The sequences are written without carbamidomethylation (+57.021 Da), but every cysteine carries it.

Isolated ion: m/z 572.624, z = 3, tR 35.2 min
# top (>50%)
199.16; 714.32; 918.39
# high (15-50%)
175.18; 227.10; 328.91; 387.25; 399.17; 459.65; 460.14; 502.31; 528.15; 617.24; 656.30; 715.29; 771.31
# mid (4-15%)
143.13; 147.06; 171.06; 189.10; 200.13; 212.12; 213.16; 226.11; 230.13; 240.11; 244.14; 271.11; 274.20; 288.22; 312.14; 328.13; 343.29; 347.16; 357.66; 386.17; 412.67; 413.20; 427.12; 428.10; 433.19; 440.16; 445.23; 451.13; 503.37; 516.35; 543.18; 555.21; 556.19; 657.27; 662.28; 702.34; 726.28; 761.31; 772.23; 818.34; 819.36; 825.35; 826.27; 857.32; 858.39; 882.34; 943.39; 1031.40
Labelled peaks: b2-H2O+ (171.06), y1+ (175.18), b2+ (189.10), y2-NH3+ (271.11), y2+ (288.22), y6++ (357.66), y3+ (387.25), y7-H2O++ (412.67), b4-H2O+ (427.12), b4+ (445.23), y4+ (502.31), y4+ M+1 (503.37), b5-H2O+ (555.21), y5+ (617.24), b12-H2O++ (656.30), b6+ (702.34), y6+ (714.32), y6+ M+1 (715.29), b14++ (771.31), y7-NH3+ (825.35), y7-NH3+ M+1 (826.27), y8+ (943.39)
Match: STKQQEATQPDDVIR
Confidence: 99%
Monoisotopic mass: 1714.8486 Da; Matched intensity: 41%; Bond coverage: 10 of 14; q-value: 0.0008; Species: Escherichia coli; Measured neutral mass: 1714.850 Da

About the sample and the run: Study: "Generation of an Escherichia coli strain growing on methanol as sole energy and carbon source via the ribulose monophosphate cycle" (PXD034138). Organism of origin: Escherichia coli. Experimental condition: material: cells. Peptides were generated by digestion with trypsin. The spectra were recorded on Orbitrap Fusion Lumos. Low-resolution MS/MS; allow 0.5 m/z on fragment masses.